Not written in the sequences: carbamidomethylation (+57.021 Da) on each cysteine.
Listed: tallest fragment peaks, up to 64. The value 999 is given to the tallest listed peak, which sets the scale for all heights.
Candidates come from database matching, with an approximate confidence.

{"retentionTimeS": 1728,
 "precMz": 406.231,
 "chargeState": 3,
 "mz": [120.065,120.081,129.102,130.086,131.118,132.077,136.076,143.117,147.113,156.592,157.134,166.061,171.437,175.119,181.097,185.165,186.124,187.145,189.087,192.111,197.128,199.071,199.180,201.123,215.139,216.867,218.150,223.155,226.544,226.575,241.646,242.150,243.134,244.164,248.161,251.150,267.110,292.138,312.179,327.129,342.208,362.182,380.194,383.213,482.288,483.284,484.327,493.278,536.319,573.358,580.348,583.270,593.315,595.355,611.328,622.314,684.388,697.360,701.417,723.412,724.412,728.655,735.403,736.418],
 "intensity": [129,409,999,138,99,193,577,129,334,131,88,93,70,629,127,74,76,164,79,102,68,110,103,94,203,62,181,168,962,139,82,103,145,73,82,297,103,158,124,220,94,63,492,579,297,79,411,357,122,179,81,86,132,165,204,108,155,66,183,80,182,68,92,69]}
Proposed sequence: LHEILEVAHR (high)
PTMs: none; Calculated mass: 1215.6724 Da; Share of listed intensity explained: 32%; Taxon: Fervidobacterium pennivorans; Observed mass: 1215.671 Da
Interpreted peaks: 156.592 -> y2^2, 175.119 -> y1, 192.111 -> y3^2, 223.155 -> a2, 241.646 -> y4^2, 251.150 -> b2, 312.179 -> y2, 362.182 -> b3-18, 380.194 -> b3, 383.213 -> y3, 482.288 -> y4, 493.278 -> b4, 593.315 -> y5-18, 611.328 -> y5, 724.412 -> y6, 735.403 -> b6

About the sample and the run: The origin of the sample is Fervidobacterium pennivorans DSM 9078. Conditions of this sample: strain: DSM 9078; genome: CP003260. Proteolysis: trypsin. Run on Orbitrap Exploris 480.